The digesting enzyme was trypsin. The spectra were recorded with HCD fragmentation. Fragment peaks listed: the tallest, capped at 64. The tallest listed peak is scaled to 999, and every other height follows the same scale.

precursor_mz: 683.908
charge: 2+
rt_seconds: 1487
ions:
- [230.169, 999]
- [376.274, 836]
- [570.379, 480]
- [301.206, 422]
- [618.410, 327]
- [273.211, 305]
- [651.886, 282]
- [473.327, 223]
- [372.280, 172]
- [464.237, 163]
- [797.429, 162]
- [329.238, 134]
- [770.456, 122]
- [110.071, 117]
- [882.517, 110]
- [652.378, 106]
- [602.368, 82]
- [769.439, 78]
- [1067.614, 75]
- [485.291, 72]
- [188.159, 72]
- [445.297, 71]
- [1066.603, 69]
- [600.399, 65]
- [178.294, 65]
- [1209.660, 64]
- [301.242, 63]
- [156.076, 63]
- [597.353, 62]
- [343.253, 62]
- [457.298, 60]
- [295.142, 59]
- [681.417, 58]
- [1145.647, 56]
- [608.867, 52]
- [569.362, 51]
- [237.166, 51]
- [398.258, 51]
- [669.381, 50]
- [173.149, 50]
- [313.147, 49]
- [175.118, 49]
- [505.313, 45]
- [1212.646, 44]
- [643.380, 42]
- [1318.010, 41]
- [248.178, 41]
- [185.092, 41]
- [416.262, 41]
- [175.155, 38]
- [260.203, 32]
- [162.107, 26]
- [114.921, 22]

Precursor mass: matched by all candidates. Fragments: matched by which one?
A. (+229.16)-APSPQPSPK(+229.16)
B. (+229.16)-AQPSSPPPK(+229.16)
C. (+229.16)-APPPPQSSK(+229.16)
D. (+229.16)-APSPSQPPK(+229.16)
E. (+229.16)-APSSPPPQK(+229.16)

D, peptide (+229.16)-APSPSQPPK(+229.16). Compare the matched b and y ions: 7 for A, 6 for B, 5 for C, 10 for D and 7 for E.

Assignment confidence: confident, 99%
Assignments: 376.27 -> y1 | 473.33 -> y2 | 570.38 -> y3 | 882.52 -> y6 | 1066.60 -> y8 | 301.21 -> b1 | 398.26 -> b2 | 485.29 -> b3 | 669.38 -> b5 | 797.43 -> b6 | 681.42 -> y4-NH3 | 273.21 -> a1 | 457.30 -> a3 | 769.44 -> a6 | 185.09 -> internal PS | 295.14 -> internal PSQ-H2O | 313.15 -> internal PSQ | 230.17 -> intact tag | 1067.61 -> y8+i